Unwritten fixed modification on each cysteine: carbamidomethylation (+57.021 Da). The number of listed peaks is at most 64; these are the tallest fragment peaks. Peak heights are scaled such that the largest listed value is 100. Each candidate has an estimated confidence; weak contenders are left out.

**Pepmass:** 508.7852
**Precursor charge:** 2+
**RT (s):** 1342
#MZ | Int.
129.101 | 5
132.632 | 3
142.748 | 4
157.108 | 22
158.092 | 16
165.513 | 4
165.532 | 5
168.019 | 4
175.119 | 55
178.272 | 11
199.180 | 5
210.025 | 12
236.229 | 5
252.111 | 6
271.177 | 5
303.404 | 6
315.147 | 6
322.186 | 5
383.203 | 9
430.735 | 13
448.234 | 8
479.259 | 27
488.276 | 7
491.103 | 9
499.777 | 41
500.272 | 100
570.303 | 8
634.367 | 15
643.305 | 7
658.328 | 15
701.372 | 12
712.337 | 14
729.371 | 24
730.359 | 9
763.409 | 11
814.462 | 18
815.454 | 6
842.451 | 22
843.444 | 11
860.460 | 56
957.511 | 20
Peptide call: RPEFQALR, probability 99%
Calculated monoisotopic mass: 1015.5563 Da
Error: -0.5 ppm
Intensity explained: 71%
Cleavages seen: 6 of 7
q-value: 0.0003
Source protein: Aminoacylase-1 (Acy1, Q99JW2)
Taxon: Mus musculus
Observed mass: 1015.556 Da
Interpreted peaks: [(175.119, "y1"), (634.367, "y5"), (763.409, "y6"), (860.460, "y7"), (430.735, "y7++"), (383.203, "b3"), (658.328, "b5"), (729.371, "b6"), (842.451, "b7"), (157.108, "y1-H2O"), (158.092, "y1-NH3"), (271.177, "y2-NH3"), (843.444, "y7-NH3"), (712.337, "b6-NH3"), (701.372, "a6"), (814.462, "a7"), (499.777, "parent-H2O++"), (500.272, "parent-NH3++")]

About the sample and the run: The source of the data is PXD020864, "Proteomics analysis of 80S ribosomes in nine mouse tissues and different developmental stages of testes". Organism: Mus musculus. Conditions of this sample: material: kidney; time: adult; extract: 80S ribosome (monosome) proteins. Protein cleavage by trypsin. Which instrument and fragmentation? Orbitrap Fusion Lumos and HCD.